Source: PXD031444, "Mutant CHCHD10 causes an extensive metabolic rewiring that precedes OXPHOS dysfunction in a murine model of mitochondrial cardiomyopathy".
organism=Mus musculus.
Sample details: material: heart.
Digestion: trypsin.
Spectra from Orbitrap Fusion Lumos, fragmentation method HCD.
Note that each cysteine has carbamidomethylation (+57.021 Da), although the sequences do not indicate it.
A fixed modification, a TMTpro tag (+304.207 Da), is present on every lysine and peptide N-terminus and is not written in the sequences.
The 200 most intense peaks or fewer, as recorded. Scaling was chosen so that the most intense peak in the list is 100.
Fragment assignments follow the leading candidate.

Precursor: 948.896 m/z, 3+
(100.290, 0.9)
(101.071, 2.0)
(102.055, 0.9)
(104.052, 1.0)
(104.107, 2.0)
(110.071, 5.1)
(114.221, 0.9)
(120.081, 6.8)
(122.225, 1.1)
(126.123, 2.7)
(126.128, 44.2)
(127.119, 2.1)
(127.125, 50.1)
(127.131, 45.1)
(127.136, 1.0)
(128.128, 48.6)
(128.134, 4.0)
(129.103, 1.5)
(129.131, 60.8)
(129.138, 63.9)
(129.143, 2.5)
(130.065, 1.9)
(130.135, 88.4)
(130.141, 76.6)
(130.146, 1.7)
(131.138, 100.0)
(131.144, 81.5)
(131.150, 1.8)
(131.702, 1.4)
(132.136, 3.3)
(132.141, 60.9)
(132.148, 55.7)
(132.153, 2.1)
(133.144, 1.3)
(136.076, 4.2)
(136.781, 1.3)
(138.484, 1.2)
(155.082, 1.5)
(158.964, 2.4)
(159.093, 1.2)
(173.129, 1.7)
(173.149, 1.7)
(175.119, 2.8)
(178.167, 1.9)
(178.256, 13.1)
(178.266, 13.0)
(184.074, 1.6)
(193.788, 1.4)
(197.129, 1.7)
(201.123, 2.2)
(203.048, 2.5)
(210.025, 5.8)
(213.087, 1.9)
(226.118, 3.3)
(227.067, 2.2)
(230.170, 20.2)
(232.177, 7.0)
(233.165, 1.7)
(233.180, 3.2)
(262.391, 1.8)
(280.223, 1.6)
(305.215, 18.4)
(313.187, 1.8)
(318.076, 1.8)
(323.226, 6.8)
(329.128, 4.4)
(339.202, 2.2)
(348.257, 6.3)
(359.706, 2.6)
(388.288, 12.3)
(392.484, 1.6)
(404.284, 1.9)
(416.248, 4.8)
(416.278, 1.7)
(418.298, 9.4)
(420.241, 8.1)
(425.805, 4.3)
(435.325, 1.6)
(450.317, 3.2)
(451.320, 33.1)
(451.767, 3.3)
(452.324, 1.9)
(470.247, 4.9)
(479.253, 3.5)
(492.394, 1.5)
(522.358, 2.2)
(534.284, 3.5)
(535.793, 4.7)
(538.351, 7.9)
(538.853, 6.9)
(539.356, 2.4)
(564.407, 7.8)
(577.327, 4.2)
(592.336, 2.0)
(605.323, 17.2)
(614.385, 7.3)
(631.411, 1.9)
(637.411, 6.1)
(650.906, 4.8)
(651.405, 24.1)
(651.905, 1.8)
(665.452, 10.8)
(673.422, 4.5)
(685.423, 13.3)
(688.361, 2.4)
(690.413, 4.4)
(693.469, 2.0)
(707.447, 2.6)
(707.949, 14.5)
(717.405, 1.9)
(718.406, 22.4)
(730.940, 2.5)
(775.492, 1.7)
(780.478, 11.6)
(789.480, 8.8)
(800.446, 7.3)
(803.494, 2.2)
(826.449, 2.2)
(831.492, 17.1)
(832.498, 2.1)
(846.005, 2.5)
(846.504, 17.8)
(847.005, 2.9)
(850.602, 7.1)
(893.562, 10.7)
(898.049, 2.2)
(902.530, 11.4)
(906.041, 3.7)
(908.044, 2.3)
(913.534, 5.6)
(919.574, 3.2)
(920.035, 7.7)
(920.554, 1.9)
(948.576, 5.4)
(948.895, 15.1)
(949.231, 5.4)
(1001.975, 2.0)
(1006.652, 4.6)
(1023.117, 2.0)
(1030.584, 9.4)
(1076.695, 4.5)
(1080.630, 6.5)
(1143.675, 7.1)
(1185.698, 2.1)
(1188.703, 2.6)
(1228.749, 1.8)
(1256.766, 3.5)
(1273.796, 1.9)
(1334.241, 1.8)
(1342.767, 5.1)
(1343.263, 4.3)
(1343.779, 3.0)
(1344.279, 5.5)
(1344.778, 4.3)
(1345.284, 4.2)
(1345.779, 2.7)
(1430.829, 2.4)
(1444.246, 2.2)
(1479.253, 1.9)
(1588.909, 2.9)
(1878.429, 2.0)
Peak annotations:
131.138 → reporter
130.135 → reporter
131.144 → reporter
130.141 → reporter
129.138 → reporter
132.141 → reporter
129.131 → reporter
132.148 → reporter
127.125 → reporter
128.128 → reporter
127.131 → reporter
126.128 → reporter
451.320 → y1
718.406 → b4
305.215 → cleaved tag
605.323 → b3
831.492 → b5
948.895 → p+++
685.423 → y3
902.530 → b6
1030.584 → b7
789.480 → internal IQDK
420.241 → b1
800.446 → y4
614.385 → y2
1143.675 → b8
1080.630 → b14++
913.534 → y5
949.231 → p+++ iso1
673.422 → y6++
690.413 → a4
577.327 → a3
136.076 → imm(Y)
128.134 → reporter
534.284 → b2
1256.766 → b9
132.136 → reporter
1588.909 → y8
126.123 → reporter
129.143 → reporter
730.940 → y7++
908.044 → y10++
803.494 → a5
132.153 → reporter
127.119 → reporter
832.498 → b5 iso1
1023.117 → b13++
101.071 → imm(Q)
452.324 → y1 iso1
131.150 → reporter
313.187 → internal LAQ
130.146 → reporter
133.144 → reporter
127.136 → reporter
Candidate: DNALLAQLIQDKLDAYK, secure
Modified residues: only the fixed ones
Chemical formula: C110[13C]21H217N25[15N]6O37
Calculated mass: 2843.6578 Da
Intensity explained: 70%
Protein match: Syntaxin-binding protein 1 (Stxbp1, O08599)
Taxon: Mus musculus
Order taken from the database: none